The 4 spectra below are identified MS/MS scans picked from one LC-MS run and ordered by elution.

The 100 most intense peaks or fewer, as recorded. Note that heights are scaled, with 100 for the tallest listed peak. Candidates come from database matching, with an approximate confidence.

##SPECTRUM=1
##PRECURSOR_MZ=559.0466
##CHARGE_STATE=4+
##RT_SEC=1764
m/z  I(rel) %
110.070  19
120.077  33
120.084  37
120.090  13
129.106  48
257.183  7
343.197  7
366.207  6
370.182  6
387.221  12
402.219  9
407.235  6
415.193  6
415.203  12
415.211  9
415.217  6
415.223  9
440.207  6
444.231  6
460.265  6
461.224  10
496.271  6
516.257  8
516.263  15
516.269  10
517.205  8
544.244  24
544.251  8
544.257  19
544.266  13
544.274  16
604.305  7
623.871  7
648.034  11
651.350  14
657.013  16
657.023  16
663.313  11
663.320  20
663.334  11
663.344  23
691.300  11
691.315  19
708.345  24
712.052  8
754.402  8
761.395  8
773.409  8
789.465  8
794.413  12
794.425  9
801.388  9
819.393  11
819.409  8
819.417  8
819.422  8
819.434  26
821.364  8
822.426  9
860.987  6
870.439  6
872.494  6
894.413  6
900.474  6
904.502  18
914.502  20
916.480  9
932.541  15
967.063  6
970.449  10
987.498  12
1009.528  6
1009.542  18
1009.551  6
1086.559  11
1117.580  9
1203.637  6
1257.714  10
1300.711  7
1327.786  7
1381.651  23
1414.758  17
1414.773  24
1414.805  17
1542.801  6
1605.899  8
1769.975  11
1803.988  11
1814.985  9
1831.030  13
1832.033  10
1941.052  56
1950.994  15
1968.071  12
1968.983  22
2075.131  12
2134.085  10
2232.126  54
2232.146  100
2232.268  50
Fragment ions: 402.219 = y3 +HFV, 801.388 = y6 +RDQ, 987.498 = y7 +W, 1086.559 = y8 +V, 651.350 = y10++ +SK, 1414.758 = y11 +L, 1542.801 = y12 +K, 415.211 = b3 +[Gln->pyro-Glu]-QFR, 544.251 = b4 +E, 691.315 = b5 +F, 819.417 = b6 +K, 623.871 = b10++, 916.480 = b14++, 1968.983 = b15 +H, 657.013 = b15+++, 970.449 = y7-NH3, 914.502 = b7-H2O, 1414.773 = b11-H2O, 1814.985 = b14-NH3, 1950.994 = b15-H2O, 387.221 = a3, 516.257 = a4, 663.320 = a5, 1941.052 = a15, 110.070 = imm(H), 120.084 = imm(F)
Ranking:
  [Gln->pyro-Glu]-QFREFKLSKVWRDQHFV (99%)

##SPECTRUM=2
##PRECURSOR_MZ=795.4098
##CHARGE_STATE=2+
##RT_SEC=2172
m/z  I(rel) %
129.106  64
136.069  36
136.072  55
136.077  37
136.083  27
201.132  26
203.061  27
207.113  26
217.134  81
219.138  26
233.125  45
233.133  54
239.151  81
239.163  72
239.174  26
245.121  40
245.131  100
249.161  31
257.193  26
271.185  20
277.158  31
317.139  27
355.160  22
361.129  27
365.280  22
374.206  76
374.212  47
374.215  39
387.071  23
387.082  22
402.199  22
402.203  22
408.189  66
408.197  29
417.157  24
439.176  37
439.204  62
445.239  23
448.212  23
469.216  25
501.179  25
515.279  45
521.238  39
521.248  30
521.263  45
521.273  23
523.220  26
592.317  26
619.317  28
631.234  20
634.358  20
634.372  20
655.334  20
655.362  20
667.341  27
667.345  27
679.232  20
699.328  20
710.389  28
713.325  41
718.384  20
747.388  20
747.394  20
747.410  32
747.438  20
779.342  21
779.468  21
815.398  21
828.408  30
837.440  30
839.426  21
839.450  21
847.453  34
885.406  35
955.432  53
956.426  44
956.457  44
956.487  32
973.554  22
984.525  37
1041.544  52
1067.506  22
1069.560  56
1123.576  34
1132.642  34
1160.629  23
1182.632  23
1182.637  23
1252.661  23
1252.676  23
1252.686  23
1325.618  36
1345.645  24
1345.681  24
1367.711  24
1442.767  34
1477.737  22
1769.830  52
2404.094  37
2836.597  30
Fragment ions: 828.408 = y7, 885.406 = y8 +G, 956.457 = y9 +A, 1069.560 = y10 +I, 1182.632 = y11 +L, 1345.681 = y12 +Y, 1442.767 = y13 +P, 245.131 = b2 +FP, 408.189 = b3 +Y, 521.273 = b4 +L, 634.358 = b5 +I, 1252.676 = b11, 1367.711 = b12 +D, 217.134 = a2, 136.077 = imm(Y)
Ranking:
  FPYLIAGKYAQDFG (99%)

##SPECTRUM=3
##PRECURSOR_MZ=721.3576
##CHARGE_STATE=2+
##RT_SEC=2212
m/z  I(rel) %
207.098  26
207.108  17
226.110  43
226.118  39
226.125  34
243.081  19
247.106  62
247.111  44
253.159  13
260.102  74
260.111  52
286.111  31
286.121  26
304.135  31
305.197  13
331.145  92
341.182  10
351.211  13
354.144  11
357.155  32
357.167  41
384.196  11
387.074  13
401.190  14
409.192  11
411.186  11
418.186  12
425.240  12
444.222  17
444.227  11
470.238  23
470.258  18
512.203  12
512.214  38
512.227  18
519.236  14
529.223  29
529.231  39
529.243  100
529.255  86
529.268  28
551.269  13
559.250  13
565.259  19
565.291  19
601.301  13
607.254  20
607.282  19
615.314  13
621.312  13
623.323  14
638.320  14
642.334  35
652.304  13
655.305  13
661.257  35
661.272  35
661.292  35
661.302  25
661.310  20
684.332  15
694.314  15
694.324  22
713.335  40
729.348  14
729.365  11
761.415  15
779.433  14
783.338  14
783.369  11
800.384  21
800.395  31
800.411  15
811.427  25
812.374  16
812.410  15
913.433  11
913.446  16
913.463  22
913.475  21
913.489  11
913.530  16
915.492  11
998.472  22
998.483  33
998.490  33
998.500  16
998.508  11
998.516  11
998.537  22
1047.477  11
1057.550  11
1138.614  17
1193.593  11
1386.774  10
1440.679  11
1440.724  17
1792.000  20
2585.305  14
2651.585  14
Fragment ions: 247.111 = y2 +PM, 304.135 = y3 +G, 529.243 = y5 +PQ, 642.334 = y6 +L, 998.483 = y10, 260.102 = b2 +MQ, 331.145 = b3 +A, 444.227 = b4 +L, 729.348 = b7 +PMG, 800.384 = b8 +A, 913.463 = b9 +L, 286.121 = y3-H2O, 512.214 = y5-NH3, 243.081 = b2-NH3, 655.305 = b6-NH3, 783.338 = b8-NH3, 260.111 = internal-MGA, 357.155 = internal-PMGA, 470.238 = internal-PMGAL
Ranking:
  MQALPMGALPQGPM (99%)

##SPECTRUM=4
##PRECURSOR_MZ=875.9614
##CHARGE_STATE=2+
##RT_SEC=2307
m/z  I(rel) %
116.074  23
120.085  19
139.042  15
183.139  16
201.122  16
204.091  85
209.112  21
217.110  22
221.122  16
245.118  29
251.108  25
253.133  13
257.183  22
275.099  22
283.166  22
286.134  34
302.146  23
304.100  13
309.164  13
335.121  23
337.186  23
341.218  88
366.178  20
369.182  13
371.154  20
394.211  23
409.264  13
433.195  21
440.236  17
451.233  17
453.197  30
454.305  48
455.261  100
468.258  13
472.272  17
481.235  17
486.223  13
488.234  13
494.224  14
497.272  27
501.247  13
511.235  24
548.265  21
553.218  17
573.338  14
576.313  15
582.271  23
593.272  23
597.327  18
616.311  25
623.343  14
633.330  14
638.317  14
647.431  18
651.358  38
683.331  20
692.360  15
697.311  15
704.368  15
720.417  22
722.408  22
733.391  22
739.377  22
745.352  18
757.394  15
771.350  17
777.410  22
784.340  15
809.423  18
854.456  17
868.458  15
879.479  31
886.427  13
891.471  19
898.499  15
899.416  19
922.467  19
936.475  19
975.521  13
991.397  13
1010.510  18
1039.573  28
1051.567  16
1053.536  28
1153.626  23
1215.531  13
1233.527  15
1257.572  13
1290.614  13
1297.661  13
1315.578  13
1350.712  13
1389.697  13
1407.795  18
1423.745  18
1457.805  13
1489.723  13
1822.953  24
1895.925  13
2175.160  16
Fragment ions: 116.074 = y1 +P, 245.118 = y2 +E, 1051.567 = y11, 1297.661 = y13 +MD, 341.218 = b3 +INI, 454.305 = b4 +I, 757.394 = b7 +MDG, 854.456 = b8 +P, 1350.712 = b13, 1407.795 = b14 +G, 879.479 = y9-H2O, 683.331 = b6-NH3, 739.377 = b7-H2O, 1389.697 = b14-H2O, 1489.723 = b15-NH3
Ranking:
  INIIMDGPPAQSLGVEP (99%)

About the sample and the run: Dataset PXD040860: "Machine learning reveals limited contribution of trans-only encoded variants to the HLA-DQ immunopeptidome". Sample species: Homo sapiens. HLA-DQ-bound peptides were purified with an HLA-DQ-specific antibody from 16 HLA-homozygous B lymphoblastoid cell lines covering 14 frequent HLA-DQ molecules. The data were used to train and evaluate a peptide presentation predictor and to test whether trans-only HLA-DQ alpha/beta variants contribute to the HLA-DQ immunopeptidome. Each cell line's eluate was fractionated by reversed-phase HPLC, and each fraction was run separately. Sample conditions: run type: fraction series; strain: IHW09043; material: HLA-homozygous B lymphoblastoid cells; medium: RPMI with 15% fetal bovine serum and sodium pyruvate; extract: HLA-DQ-bound peptides (SPVL3 antibody affinity eluate); fraction: RP-HPLC fraction 24. Protease: none. Which instrument? TripleTOF 5600.